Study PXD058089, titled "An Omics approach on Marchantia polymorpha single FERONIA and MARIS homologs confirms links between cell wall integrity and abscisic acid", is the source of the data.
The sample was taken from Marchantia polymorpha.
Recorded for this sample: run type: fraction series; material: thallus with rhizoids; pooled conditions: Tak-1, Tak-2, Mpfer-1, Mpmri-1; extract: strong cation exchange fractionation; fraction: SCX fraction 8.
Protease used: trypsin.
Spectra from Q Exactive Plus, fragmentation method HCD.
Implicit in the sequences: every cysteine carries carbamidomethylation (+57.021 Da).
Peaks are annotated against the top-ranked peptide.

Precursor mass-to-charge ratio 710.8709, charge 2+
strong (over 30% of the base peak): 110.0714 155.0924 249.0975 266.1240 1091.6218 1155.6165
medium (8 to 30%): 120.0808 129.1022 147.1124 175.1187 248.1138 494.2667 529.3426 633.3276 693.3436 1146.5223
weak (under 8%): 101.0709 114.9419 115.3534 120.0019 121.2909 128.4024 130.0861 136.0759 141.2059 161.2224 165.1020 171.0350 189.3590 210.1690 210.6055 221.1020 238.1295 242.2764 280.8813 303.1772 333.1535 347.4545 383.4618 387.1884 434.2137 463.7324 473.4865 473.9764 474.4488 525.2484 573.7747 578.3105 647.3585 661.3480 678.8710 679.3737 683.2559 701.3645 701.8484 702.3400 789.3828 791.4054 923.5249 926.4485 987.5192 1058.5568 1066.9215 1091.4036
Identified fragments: 101.0709 is Q immonium; 110.0714 is H immonium; 175.1187 is y1; 238.1295 is a2; 248.1138 is b2-H2O; 249.0975 is b2-NH3; 266.1240 is b2; 434.2137 is b4; 494.2667 is y8(2+); 529.3426 is y4; 578.3105 is y10(2+); 678.8710 is parent-CH4SO(2+); 679.3737 is parent-CH4SO(2+) isotope; 791.4054 is y6; 923.5249 is y8-CH4SO; 987.5192 is y8; 1058.5568 is y9; 1091.6218 is y10-CH4SO; 1155.6165 is y10
Assignment: HQPAPVM(ox)DQLLR (firm)
Mods: oxidation on M7; Formula: C61H101N19O18S; Calculated monoisotopic mass: 1419.7293 Da; Mass error: -1.4 ppm; Share of listed intensity explained: 62%; Cleavages seen: 6 of 11; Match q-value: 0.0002; Protein: GYF domain-containing protein (AXG93_1962s1710, A0A176WEG7); Position in protein: 1010-1021; Observed mass: 1419.727 Da